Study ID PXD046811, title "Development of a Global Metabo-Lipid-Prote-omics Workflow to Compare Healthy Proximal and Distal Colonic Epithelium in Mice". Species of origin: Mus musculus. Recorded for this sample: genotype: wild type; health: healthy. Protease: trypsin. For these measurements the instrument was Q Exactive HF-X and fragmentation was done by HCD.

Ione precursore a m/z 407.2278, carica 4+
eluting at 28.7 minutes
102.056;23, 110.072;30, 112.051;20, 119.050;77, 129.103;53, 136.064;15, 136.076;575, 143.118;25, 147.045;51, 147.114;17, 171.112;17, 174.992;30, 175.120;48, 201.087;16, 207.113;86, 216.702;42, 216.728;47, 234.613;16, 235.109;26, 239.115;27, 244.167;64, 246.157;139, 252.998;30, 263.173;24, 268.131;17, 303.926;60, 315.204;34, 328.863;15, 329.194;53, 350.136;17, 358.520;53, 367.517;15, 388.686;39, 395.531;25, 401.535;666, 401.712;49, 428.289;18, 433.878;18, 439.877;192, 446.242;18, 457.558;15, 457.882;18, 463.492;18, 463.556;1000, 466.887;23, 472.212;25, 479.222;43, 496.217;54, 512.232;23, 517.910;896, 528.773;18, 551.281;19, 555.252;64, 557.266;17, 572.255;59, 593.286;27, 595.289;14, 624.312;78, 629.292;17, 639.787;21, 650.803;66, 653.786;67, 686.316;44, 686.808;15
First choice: KVSKQEEASGGPLAPK (prob. 90%)
Theoretical neutral mass: 1624.8784 Da
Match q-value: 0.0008
Source protein: Vasodilator-stimulated phosphoprotein (Vasp, P70460)
Location: 233-248
Protein's organism: Mus musculus
Observed mass: 1624.882 Da
Residues whose order the peaks leave open: K1-S3, K4-G11, L13-A14
Peak identities: {"y2": 244.167, "y1-18": 129.103, "b3": 315.204, "y5^2": 263.173, "immonium E": 102.056, "b11^2": 551.281, "y4": 428.289, "y1": 147.114}